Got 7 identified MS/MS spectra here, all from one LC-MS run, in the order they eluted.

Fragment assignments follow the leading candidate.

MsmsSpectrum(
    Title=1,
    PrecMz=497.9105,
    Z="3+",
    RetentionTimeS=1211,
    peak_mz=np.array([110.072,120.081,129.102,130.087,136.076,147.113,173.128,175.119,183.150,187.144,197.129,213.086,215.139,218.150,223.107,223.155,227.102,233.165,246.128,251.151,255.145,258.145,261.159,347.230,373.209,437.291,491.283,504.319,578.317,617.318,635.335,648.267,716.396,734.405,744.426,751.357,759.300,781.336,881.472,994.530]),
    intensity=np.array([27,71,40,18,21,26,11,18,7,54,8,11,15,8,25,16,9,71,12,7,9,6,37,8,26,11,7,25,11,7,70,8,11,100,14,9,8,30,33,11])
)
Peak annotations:
mz,ion
147.113,y1
373.209,y3
648.267,y5
504.319,b4
716.396,b6
129.102,y1-18
130.087,y1-17
258.145,y2-18
759.300,y6-17
136.076,Y immonium
Hits:
1) KYLVPDQC(cam)DPEK [90%]
PTMs: carbamidomethylation on C8; Precursor error: +1.4 ppm

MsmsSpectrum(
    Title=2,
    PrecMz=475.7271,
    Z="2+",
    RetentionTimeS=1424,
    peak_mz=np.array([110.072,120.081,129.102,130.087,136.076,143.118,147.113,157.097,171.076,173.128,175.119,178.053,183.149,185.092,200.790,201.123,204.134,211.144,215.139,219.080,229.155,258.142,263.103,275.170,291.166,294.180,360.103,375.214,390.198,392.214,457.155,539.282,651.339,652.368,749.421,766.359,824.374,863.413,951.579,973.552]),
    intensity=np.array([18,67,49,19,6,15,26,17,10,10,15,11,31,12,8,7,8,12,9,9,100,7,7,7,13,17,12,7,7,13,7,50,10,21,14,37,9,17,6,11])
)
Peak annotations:
mz,ion
147.113,y1
294.180,y2
651.339,y5
766.359,y6
863.413,y7
185.092,b2
129.102,y1-18
130.087,y1-17
157.097,a2
360.103,internal DDE
457.155,internal PDDE
120.081,F immonium
Hits:
1) SPDDELFK [99%]
PTMs: none; Precursor error: +0.4 ppm
Likely interfering peptide: LSPIFTSGK, 2+, precursor 475.27. Ions: b2 201.123, y2 204.134, y3 291.166, y4 392.214, y5 539.282, y6 652.368, y7 749.421

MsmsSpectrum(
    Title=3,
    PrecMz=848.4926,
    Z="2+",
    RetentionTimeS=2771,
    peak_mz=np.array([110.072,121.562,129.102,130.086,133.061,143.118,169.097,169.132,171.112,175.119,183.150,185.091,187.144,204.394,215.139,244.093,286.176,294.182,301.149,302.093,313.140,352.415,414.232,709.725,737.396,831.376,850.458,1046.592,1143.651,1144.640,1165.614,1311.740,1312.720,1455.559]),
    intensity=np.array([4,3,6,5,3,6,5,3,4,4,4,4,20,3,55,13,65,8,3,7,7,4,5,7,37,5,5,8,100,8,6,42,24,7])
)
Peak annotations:
mz,ion
737.396,y6
1046.592,y9
1143.651,y10
1311.740,y12
215.139,b2
286.176,b3
129.102,y1-18
130.086,y1-17
187.144,a2
143.118,internal AV-28
169.097,internal PA
171.112,internal AV
244.093,internal EN
294.182,internal PPV
110.072,H immonium
Hits:
1) TLAVPAPPVLPENHLK [90%]
PTMs: none; Precursor error: -0.8 ppm

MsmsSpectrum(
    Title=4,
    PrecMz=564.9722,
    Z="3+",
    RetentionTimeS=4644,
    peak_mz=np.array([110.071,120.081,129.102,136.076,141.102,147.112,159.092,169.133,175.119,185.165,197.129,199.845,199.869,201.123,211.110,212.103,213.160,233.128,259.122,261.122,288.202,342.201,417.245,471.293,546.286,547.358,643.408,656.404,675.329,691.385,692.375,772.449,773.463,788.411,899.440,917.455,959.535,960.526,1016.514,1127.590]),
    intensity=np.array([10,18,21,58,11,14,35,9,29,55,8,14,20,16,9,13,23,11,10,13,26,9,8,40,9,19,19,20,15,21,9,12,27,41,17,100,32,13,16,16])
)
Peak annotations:
mz,ion
147.112,y1
471.293,y4
691.385,y6
213.160,b2
342.201,b3
129.102,y1-18
185.165,a2
136.076,Y immonium
159.092,W immonium
Hits:
1) IVEPYITWGYPNLK [90%]
PTMs: none; Precursor error: +1.5 ppm

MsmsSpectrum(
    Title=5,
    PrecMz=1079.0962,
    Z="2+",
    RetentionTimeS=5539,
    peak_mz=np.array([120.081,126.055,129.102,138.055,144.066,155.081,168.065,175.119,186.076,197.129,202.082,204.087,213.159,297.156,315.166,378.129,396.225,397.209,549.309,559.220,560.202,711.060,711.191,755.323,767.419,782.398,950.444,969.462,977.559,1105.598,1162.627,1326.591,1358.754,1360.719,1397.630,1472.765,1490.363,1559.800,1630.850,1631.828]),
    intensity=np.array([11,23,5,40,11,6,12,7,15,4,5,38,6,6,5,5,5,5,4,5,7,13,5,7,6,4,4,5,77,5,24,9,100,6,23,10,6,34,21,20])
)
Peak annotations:
mz,ion
175.119,y1
549.309,y4
767.419,y6
977.559,y8
1105.598,y9
1162.627,y10
1358.754,y12
1630.850,y15
213.159,b2
396.225,b4-18
397.209,b4-17
782.398,b8-17
197.129,internal PV
202.082,internal NS
297.156,internal LNS-18
315.166,internal LNS
120.081,F immonium
Hits:
1) VLNSIASNPVGQPLAFNFLR [90%]
PTMs: none; Precursor error: +1.7 ppm

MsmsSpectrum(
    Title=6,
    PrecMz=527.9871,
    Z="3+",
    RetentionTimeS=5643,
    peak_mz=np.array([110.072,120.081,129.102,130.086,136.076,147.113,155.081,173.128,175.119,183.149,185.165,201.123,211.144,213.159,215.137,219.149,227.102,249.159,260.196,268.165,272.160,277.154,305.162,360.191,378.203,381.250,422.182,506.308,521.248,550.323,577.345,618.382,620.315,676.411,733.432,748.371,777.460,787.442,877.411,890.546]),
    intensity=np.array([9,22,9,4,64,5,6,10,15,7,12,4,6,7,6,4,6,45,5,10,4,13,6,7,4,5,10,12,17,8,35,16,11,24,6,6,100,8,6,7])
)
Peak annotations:
mz,ion
147.113,y1
260.196,y2
618.382,y6
211.144,b2
550.323,b5
129.102,y1-18
130.086,y1-17
183.149,a2
Hits:
1) IPEPILSTITSAVLK [90%]
PTMs: none; Precursor error: +0.4 ppm
Likely interfering peptide: YLTVAAIFR, 2+, precursor 527.31. Ions: y1 175.119, b2 277.154, b3 378.203, y4 506.308, y5 577.345, y6 676.411, y7 777.460, y8 890.546

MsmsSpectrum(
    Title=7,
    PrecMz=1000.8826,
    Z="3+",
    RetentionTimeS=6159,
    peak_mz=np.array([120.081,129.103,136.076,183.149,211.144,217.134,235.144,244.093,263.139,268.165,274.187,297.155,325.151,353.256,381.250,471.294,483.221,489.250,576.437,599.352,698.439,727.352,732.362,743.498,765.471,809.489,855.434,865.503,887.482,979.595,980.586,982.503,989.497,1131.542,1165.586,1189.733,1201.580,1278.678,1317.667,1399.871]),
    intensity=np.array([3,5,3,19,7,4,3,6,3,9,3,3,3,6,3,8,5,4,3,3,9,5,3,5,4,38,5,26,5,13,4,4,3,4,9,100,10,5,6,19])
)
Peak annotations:
mz,ion
274.187,y2
599.352,y5
809.489,y7
979.595,y9
1189.733,y11
1399.871,y13
244.093,b2
325.151,b3-18
183.149,internal PI-28
211.144,internal PI
268.165,internal PIG
297.155,internal AQP
381.250,internal IPIG
483.221,internal PEGAQ
120.081,F immonium
Hits:
1) ENVQEFKPFPEGAQPIPIGLPLPVEVR [90%]
PTMs: none; Precursor error: +4.6 ppm

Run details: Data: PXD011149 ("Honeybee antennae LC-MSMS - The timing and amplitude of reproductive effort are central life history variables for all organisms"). The sample material stems from Apis mellifera. The peptides come from proteins digested with trypsin. The instrument in this experiment was Q Exactive.